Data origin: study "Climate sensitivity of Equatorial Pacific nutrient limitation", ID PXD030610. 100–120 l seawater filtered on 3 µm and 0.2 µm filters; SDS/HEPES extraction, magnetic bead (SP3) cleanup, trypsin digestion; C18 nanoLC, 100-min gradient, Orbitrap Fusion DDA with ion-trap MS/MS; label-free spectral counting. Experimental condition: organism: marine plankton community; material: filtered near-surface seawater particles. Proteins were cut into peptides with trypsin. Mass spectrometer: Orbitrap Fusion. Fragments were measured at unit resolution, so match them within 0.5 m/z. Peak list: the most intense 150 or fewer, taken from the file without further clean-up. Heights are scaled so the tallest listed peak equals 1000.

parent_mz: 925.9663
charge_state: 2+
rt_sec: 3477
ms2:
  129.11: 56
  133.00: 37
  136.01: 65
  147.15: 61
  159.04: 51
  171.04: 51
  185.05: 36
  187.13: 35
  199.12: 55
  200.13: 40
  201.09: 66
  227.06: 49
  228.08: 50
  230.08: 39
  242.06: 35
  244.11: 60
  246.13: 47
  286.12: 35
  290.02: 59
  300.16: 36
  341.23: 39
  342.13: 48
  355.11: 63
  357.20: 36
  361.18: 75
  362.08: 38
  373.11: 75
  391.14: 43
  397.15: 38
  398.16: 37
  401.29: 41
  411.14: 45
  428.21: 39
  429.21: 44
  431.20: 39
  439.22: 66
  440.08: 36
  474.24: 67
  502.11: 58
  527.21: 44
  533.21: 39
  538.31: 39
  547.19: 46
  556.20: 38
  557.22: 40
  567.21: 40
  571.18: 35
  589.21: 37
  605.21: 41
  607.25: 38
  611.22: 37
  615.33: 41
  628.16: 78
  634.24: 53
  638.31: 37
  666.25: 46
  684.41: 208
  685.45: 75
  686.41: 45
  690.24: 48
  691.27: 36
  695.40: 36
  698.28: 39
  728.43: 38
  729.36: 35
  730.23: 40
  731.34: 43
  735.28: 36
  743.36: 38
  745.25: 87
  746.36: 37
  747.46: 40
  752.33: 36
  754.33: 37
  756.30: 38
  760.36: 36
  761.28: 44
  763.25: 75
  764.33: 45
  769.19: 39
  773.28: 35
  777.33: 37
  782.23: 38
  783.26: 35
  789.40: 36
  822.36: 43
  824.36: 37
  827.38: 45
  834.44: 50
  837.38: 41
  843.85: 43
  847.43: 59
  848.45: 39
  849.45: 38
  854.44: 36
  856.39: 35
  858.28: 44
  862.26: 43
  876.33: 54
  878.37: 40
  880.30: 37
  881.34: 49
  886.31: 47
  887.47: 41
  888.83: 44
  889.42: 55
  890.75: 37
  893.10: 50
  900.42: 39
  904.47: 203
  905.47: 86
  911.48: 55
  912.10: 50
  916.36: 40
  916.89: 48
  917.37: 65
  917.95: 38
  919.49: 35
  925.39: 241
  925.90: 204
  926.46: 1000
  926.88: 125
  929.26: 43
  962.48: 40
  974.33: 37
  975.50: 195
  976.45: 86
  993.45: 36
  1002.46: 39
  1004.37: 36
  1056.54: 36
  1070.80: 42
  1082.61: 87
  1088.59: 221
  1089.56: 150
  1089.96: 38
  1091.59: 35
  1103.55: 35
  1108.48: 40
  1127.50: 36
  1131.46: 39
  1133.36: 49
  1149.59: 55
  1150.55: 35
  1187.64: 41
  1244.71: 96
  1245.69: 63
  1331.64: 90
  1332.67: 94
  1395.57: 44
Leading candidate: ETC(cam)ESGVLAGYPLIDVK (confidence 70%) or ETC(cam)ESGVIAGYPLIDVK (confidence 25%)
Observed mass: 1849.918 Da
Explained peaks (first sequence): 1088.59: y10, 684.41: y6, 904.47: y8, 975.50: y9, 1089.56: y10+i, 1244.71: y12, 1332.67: y13+i, 1331.64: y13, 745.25: b7-H2O, 976.45: y9+i, 905.47: y8+i, 361.18: y3, 685.45: y6+i, 373.11: b3-H2O, 763.25: b7, 474.24: y4, 136.01: Imm-Y, 1245.69: y12+i, 147.15: y1, 847.43: y7, 502.11: b4-H2O, 129.11: y1-H2O, 876.33: b8, 228.08: y2-H2O, 916.89: precursor-H2O^2, 246.13: y2, 764.33: b7+i, 858.28: b8-H2O, 391.14: b3, 1187.64: y11, 848.45: y7+i, 607.25: b5, 589.21: b5-H2O, 746.36: b7-H2O+i, 735.28: a7, 1004.37: b10